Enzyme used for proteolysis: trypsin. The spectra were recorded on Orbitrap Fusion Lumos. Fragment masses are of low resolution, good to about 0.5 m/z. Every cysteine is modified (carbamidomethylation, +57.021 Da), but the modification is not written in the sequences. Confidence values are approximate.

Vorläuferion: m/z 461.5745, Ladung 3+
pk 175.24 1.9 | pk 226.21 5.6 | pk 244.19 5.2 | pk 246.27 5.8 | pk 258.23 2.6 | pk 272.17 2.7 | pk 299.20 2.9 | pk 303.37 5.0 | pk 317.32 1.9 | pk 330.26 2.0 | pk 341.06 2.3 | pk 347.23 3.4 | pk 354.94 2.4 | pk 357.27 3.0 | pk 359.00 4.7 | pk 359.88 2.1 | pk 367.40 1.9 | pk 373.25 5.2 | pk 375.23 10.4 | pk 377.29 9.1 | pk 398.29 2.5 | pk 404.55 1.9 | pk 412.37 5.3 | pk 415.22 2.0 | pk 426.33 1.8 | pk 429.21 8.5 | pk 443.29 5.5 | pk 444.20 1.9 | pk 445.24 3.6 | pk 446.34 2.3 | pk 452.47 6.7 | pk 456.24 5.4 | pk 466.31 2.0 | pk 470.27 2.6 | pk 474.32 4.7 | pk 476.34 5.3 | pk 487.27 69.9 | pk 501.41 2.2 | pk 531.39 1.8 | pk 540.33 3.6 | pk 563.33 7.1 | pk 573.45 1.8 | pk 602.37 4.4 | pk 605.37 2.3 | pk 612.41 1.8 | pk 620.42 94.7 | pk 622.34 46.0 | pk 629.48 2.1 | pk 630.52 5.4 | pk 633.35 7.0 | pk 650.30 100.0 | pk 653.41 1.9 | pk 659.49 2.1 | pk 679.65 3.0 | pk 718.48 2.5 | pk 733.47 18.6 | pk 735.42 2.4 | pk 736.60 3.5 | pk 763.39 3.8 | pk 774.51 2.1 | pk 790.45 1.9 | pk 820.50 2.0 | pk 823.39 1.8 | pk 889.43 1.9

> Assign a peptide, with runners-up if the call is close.
- RDTNYLGSVMVK	0.99

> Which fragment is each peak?
  246.27 y(2)
  272.17 b(2)
  373.25 b(3)
  377.29 y(3)
  470.27 b(4)-NH3
  476.34 y(4)
  487.27 b(4)
  563.33 y(5)
  602.37 y(6)-H2O
  620.42 y(6)
  622.34 a(5)
  633.35 b(5)-NH3
  650.30 b(5)
  733.47 y(7)
  763.39 b(6)
  820.50 b(7)

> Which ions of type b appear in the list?
b2, b3, b4, b5, b6 and b7.